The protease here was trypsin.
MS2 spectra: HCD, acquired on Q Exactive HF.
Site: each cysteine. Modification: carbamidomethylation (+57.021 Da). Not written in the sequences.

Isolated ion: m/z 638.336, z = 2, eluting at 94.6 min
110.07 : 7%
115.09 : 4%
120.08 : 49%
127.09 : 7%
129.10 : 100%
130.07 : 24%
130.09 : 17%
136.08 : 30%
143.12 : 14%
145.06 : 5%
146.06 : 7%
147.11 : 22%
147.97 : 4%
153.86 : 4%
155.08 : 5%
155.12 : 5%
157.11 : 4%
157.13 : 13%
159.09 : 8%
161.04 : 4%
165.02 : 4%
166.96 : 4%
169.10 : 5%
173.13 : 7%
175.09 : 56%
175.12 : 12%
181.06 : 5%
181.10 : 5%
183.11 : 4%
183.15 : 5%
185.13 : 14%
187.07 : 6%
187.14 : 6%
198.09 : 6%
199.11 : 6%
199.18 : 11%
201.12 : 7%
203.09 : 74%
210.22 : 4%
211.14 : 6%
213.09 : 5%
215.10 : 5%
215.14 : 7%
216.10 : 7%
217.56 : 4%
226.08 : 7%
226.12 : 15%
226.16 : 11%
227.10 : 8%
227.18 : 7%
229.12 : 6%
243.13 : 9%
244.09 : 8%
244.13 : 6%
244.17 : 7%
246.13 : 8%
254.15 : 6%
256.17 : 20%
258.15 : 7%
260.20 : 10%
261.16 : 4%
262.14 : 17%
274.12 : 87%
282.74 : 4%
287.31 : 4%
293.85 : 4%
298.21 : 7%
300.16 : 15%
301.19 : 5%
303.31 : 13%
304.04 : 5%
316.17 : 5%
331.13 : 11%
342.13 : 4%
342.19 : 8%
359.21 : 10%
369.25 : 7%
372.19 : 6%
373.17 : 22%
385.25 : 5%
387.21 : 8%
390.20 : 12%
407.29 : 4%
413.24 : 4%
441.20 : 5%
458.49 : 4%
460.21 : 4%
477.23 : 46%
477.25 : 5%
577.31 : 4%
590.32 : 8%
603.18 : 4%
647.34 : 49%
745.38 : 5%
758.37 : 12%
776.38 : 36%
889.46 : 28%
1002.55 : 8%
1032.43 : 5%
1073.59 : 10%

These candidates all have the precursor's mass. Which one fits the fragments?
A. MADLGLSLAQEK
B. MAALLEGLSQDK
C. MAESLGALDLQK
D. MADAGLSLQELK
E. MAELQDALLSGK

Answer B: MAALLEGLSQDK. Count of matched b and y ions: 3 for A, 13 for B, 3 for C, 5 for D and 3 for E.

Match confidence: firm
Peak assignments:
147.11 y1
262.14 y2
390.20 y3
477.23 y4
590.32 y5
647.34 y6
776.38 y7
889.46 y8
1002.55 y9
1073.59 y10
203.09 b2
274.12 b3
387.21 b4
129.10 y1-H2O
130.09 y1-NH3
244.13 y2-H2O
372.19 y3-H2O
373.17 y3-NH3
460.21 y4-NH3
758.37 y7-H2O
175.09 a2
246.13 a3
359.21 a4
157.13 internal AL-CO
173.13 internal LS-CO
183.11 internal LS-H2O
185.13 internal AL
187.07 internal EG
198.09 internal SQ-H2O
199.18 internal LL-CO
201.12 internal LS
215.14 internal LE-CO
216.10 internal SQ
227.18 internal LL
243.13 internal LE
244.09 internal QD
256.17 internal AAL
258.15 internal GLS
298.21 internal ALL
300.16 internal LEG
331.13 internal SQD
369.25 internal AALL
413.24 internal LLEG